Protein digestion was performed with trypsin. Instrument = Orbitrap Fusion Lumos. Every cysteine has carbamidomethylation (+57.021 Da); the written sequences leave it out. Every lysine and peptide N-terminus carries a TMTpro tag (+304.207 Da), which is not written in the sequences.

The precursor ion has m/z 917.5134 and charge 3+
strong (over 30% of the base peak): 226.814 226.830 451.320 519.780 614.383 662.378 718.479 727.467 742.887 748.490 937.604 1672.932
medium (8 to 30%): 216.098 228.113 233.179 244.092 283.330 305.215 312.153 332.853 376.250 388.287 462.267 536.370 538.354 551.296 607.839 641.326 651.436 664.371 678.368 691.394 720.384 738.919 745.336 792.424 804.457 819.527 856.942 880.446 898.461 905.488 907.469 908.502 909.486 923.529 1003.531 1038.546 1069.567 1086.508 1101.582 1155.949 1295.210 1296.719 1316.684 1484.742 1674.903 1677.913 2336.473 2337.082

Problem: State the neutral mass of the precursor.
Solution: First m/z − 1.00728, then × 3: 2749.518 Da.

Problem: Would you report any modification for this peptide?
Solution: The answer is yes: deamidation on N6.

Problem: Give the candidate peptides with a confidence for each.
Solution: RFLSDN(deam)GFLEVETPILYK, very high, 99%

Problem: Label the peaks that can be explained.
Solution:
cleaved tag 305.215
y1 451.320
b5++ 462.267
b6++ 519.780
y2 614.383
b9++ 678.368
y3 727.467
b10++ 742.887
b11++ 792.424
b12++ 856.942
b13-H2O++ 898.461
b13++ 907.469
b5 923.529
y5 937.604
b15-H2O++ 1003.531
b6 1038.546